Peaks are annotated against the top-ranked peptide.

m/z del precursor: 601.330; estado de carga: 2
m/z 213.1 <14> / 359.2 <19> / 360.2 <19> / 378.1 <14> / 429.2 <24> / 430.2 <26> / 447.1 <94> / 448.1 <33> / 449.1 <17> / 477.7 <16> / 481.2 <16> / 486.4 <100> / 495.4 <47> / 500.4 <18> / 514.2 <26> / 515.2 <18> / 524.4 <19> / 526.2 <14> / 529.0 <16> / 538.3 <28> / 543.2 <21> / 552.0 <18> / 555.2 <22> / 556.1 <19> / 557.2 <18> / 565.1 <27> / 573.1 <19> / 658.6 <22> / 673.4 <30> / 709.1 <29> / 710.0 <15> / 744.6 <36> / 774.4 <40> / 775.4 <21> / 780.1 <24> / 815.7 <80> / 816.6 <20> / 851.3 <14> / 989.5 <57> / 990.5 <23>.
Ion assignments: 359.2 (y3), 430.2 (y4), 673.4 (y6), 774.4 (y7), 989.5 (y9), 495.4 (y9++), 552.0 (y10++), 213.1 (b2), 486.4 (y9-H2O++), 775.4 (y7 13C), 990.5 (y9 13C)
Candidate: VLSQTNEAALR, high, 99%
PTMs: none | Matched intensity: 35% | Bonds covered: 6 of 10 | Source protein: Mitochondrial carrier protein (TCDM_09355, V5B5N3) | Species: Trypanosoma cruzi | Measured neutral mass: 1200.645 Da

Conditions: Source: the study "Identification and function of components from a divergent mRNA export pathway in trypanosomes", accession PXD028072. Sample species: Trypanosoma cruzi Dm28c. Experimental condition: strain: Dm28c; treatment: pull-down bait TceIF4AIII. Digested with trypsin. Spectra from LTQ Orbitrap XL ETD. Fragment tolerance: 0.5 m/z.